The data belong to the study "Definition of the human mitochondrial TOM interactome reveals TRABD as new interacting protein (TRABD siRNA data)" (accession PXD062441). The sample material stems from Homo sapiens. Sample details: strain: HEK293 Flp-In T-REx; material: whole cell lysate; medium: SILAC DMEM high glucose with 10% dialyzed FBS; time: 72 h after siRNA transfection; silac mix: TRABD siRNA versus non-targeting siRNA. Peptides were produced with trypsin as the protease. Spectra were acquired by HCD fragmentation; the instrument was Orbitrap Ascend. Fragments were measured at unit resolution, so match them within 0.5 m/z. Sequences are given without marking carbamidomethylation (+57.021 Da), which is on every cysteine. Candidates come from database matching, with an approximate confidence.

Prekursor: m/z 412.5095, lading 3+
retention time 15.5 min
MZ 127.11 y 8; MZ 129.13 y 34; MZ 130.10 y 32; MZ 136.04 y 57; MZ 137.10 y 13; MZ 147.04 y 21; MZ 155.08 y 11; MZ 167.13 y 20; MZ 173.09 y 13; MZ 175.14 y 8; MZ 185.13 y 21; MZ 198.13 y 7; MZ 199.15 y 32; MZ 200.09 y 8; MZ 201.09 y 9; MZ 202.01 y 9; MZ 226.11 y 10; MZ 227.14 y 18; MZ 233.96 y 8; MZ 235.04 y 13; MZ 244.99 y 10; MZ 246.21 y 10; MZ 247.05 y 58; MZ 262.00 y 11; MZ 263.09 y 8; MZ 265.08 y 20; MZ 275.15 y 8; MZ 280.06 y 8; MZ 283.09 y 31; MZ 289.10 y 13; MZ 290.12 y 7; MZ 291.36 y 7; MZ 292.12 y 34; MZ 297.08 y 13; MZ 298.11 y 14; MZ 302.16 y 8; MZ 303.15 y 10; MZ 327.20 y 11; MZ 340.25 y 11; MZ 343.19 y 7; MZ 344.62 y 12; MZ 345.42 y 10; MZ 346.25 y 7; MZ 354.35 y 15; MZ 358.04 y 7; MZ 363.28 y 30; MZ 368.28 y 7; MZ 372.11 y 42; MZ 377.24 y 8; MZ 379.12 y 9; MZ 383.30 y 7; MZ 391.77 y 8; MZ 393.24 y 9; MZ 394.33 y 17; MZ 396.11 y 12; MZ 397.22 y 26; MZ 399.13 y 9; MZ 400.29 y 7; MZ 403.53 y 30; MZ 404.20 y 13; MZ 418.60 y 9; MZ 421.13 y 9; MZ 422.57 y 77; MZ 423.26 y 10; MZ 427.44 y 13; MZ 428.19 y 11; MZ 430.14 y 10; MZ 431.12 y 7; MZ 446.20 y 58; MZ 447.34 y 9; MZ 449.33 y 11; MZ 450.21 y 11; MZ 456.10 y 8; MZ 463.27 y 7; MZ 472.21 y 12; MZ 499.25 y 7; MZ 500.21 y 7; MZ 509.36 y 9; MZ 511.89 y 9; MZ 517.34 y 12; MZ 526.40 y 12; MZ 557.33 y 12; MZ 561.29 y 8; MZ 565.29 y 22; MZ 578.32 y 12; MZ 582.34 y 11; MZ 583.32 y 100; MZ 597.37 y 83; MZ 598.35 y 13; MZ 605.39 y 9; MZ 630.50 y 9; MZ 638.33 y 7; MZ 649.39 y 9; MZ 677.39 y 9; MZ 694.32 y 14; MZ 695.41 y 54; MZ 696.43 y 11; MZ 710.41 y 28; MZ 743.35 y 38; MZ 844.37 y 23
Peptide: EYVTCHTCR[+10.0083]
Match probability: 99%
Next best: none
Modified residues: a heavy SILAC label on R9; Precursor error: -2.6 ppm; Explained intensity: 35%; Cleavages seen: 6 of 8; Protein: Eukaryotic translation initiation factor 2 subunit 2 (EIF2S2, P20042); Position in protein: 277-285; Species: Homo sapiens; Measured neutral mass: 1234.507 Da
Ion assignments:
ion	m/z
imm Y	136.04
y1-H2O	167.13
y1	185.13
b4++	247.05
b2-H2O	275.15
y4++	292.12
y2-H2O or b5++	327.20
y5++	372.11
y6++	422.57
y3-H2O	428.19
y3	446.20
y3 isotope	447.34
y7-H2O++	463.27
y7++	472.21
b8++	526.40
y4	583.32
y5	743.35
y6	844.37